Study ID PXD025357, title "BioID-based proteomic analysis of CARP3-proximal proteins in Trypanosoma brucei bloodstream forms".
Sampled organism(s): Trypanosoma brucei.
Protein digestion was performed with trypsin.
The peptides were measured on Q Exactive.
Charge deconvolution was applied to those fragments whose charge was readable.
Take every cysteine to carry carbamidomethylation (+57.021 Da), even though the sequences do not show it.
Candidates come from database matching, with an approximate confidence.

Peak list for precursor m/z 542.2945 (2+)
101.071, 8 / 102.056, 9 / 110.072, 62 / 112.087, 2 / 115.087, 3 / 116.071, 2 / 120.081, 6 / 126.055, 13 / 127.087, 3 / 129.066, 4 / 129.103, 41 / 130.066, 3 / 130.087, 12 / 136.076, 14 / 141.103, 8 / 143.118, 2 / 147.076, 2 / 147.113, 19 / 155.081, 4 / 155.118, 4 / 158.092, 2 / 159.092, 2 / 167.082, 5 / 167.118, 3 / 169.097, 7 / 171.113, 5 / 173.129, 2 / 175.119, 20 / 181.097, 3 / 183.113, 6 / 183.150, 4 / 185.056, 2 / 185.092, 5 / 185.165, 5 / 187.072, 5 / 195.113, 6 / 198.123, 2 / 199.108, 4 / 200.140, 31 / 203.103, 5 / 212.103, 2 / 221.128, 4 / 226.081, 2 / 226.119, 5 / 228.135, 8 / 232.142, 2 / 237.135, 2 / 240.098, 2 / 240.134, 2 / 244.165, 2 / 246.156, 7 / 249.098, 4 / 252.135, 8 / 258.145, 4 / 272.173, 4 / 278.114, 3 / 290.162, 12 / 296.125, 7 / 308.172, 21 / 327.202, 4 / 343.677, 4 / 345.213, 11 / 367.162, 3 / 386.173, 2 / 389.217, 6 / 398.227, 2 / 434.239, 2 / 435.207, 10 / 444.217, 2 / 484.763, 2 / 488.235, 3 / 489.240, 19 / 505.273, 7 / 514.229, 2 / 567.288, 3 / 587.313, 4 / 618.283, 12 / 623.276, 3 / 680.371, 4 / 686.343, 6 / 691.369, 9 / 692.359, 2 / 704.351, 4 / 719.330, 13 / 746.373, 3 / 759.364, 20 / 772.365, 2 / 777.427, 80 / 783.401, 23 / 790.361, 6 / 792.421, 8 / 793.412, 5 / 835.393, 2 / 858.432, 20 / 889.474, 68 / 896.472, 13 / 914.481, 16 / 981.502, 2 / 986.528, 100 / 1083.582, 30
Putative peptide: PPPTSVASTAR
Match probability: 99%
Modified residues: none
Elemental formula: C46H78N14O16
Calculated monoisotopic mass: 1082.5720 Da
Error: +2.2 ppm
Intensity explained: 28%
Source protein: RNA cytidine acetyltransferase (Tb05.3C6.740, Q582B4)
Organism: Trypanosoma brucei
Neutral mass: 1082.574 Da
Residues whose order the peaks leave open: S5-V6, S8-T9
What each peak is: 175.119 = y1 +R, 246.156 = y2 +A, 434.239 = y4 +ST, 505.273 = y5 +A, 691.369 = y7 +SV, 792.421 = y8 +T, 889.474 = y9 +P, 986.528 = y10 +P, 195.113 = b2 +PP, 158.092 = y1-NH3, 587.313 = y6-NH3, 484.763 = y10-H2O²⁺, 167.118 = a2, 1083.582 = prec, 240.134 = SVA-H2O internal, 258.145 = SVA internal, 112.087 = imm(R-NH3)